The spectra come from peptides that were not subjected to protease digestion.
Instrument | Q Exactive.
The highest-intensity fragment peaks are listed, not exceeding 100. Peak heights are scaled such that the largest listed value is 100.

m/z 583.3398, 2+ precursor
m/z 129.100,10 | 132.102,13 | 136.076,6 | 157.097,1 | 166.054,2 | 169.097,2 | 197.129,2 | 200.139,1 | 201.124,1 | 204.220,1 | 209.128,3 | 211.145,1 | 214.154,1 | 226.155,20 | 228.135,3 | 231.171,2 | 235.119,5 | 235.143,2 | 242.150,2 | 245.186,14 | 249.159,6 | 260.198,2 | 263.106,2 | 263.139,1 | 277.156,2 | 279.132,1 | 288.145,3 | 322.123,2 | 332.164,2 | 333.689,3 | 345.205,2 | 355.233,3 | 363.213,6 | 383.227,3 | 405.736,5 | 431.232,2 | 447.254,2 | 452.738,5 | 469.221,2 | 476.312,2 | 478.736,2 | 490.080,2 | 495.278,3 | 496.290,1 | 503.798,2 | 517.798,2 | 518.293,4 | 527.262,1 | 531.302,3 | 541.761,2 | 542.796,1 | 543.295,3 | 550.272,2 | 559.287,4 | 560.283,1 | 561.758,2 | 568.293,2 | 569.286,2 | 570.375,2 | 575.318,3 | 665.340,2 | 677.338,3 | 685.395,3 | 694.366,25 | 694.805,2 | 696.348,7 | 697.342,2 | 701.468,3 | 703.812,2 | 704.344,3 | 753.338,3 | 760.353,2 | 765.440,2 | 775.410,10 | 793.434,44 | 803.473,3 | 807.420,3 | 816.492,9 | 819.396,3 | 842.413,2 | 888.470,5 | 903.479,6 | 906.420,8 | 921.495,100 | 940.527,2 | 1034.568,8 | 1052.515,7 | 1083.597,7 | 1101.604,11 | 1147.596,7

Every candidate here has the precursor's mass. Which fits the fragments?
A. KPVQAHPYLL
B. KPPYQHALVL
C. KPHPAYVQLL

It's C: KPHPAYVQLL.

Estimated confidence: very strong
Peak identities:
ion	m/z
y1	132.102
imm. Y	136.076
int(PA)	169.097
int(VQ-28)	200.139
b2-17	209.128
int(QL-28)	214.154
b2	226.155
int(VQ)	228.135
int(PH)	235.119
int(YV-28)	235.143
int(QL)	242.150
y2	245.186
int(YV)	263.139
b3-18	345.205
y3-18	355.233
b3	363.213
int(PAYV)	431.232
b8-17(2+)	452.738
int(HPAY)	469.221
b9(2+)	517.798
b5	531.302
int(PAYVQ)	559.287
int(PHPAYV)	665.340
b6-17	677.338
b6	694.366
a7	765.440
b7	793.434
y7	803.473
b8-18	903.479
b8	921.495
y8	940.527
b9	1034.568